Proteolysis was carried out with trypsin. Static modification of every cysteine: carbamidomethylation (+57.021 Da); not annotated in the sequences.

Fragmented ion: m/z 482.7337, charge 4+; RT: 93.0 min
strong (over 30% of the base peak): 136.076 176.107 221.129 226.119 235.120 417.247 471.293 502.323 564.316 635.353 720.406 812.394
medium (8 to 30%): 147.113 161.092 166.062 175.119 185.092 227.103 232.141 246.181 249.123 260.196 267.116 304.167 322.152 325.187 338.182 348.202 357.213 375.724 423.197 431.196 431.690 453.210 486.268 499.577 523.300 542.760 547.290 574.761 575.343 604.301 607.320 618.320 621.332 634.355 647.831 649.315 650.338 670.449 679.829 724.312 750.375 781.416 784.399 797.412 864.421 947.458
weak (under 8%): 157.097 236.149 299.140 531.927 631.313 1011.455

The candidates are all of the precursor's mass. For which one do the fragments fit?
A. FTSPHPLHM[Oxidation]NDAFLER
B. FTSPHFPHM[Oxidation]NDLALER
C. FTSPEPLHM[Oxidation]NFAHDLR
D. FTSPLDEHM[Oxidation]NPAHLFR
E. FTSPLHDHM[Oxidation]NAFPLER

Pick A, FTSPHPLHM[Oxidation]NDAFLER. Matched b and y fragment ions: 11 for A, 5 for B, 2 for C, 3 for D and 5 for E.

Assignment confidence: firm, 99%
Explained peaks: 175.119 -> y1, 221.129 -> a2, 249.123 -> b2, 304.167 -> y2, 322.152 -> int(SPH), 348.202 -> int(HPL), 417.247 -> y3, 423.197 -> int(TSPH), 542.760 -> y9-CH4SO^2, 547.290 -> y4-NH3, 564.316 -> y4, 574.761 -> y9^2, 618.320 -> y5-NH3, 635.353 -> y5, 647.831 -> y11-CH4SO^2, 649.315 -> b6-H2O, 679.829 -> y11^2, 724.312 -> int(PLHM[Oxidation]ND), 750.375 -> y6, 864.421 -> y7, 947.458 -> y8-CH4SO, 1011.455 -> y8